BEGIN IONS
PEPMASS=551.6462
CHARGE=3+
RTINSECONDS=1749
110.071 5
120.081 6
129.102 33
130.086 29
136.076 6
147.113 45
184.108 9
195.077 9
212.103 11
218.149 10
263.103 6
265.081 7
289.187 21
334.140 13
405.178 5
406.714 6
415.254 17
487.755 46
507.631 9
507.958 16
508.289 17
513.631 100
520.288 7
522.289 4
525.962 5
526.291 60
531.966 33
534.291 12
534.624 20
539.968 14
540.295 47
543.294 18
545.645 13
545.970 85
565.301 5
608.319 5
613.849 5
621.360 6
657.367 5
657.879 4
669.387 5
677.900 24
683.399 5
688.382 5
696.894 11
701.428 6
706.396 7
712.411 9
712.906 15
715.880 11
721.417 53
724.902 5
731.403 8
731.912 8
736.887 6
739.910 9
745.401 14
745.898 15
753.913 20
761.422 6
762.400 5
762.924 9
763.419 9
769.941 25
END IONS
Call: NPSLRAQGQIRSPTK [confident]
Modifications: none | Elemental formula: C69H121N25O22 | Calculated mass: 1651.9118 Da | Matched intensity: 52% | Bonds covered: 7 of 14 | Source protein: Adenylyl cyclase-associated protein 2 (Cap2, Q9CYT6) | Measured neutral mass: 1651.917 Da | Residues whose order the peaks leave open: R5-G8, I10-T14
Annotated peaks:
mz,ion
147.11,y1
701.43,y6
415.25,y7(2+)
621.36,y11(2+)
677.90,y12(2+)
721.42,y13(2+)
769.94,y14(2+)
513.63,y14(3+)
212.10,b2
753.91,b14(2+)
129.10,y1-H2O
130.09,y1-NH3
669.39,y12-NH3(2+)
712.41,y13-H2O(2+)
712.91,y13-NH3(2+)
761.42,y14-NH3(2+)
195.08,b2-NH3
745.40,b14-NH3(2+)
184.11,a2
545.65,precursor-H2O(3+)
545.97,precursor-NH3(3+)
745.90,b14-NH3(2+) isotope

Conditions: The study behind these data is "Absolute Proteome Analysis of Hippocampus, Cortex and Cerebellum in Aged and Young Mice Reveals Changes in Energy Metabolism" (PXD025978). The origin of the sample is Mus musculus. Experimental condition: strain: C57BL/10J; extract: SDS lysate, MED FASP LysC and trypsin digest. Digestion enzyme: trypsin. Fragment spectra were generated by HCD and measured on Q Exactive HF.